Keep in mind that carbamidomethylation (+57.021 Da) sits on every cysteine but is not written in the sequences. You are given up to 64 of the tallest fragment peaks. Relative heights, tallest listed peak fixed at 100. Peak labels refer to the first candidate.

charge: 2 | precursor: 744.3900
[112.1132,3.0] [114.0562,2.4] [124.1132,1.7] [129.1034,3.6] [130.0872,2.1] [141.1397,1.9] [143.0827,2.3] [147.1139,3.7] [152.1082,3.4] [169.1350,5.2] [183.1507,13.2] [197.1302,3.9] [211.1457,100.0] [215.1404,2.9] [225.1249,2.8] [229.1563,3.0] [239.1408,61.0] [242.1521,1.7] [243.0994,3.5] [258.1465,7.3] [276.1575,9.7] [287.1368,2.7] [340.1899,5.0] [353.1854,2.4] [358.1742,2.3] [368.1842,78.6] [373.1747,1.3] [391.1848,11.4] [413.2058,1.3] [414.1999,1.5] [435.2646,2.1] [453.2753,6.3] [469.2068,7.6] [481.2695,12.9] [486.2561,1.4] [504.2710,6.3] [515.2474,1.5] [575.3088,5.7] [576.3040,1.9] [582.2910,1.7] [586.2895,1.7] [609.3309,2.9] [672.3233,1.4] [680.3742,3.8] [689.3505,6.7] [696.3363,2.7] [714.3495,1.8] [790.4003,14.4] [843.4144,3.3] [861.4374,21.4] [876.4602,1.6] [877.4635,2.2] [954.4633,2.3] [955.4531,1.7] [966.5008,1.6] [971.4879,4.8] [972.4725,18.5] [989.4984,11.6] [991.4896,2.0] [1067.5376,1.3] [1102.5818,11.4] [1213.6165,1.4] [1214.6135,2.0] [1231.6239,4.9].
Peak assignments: {"147.1139": "y1 +K", "276.1575": "y2 +E", "391.1848": "y3 +D", "504.2710": "y4 +L", "575.3088": "y5 +A", "689.3505": "y6 +N", "790.4003": "y7 +T", "861.4374": "y8 +A", "989.4984": "y9 +Q", "1102.5818": "y10 +I", "1231.6239": "y11 +E", "129.1034": "y1-H2O", "130.0872": "y1-NH3", "258.1465": "y2-H2O", "373.1747": "y3-H2O", "486.2561": "y4-H2O", "672.3233": "y6-NH3", "971.4879": "y9-H2O", "972.4725": "y9-NH3", "1213.6165": "y11-H2O", "239.1408": "b2-H2O", "368.1842": "b3-H2O", "481.2695": "b4-H2O", "609.3309": "b5-H2O", "966.5008": "b9-H2O", "229.1563": "a2", "242.1521": "internal-IQ", "287.1368": "internal-ATN", "358.1742": "internal-ATNA", "414.1999": "internal-NALD", "1214.6135": "y11-H2O isotope"}
Interpretation: [+42.0106]-TIEIQATNALDEK
Match confidence: 99%
Could also be: nothing close
Modified residues: acetylation on the N-terminus; Monoisotopic mass: 1486.7515 Da; Precursor mass error: +9.4 ppm; Bonds covered: 11 of 12; Protein match: Leucine zipper transcription factor-like protein 1 (LZTFL1, Q9NQ48); Protein positions: 170-182; Observed mass: 1486.765 Da; Order taken from the database: T1-I2

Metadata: Sample organism: Homo sapiens. Digestion protease: trypsin. Fragmentation mode: HCD.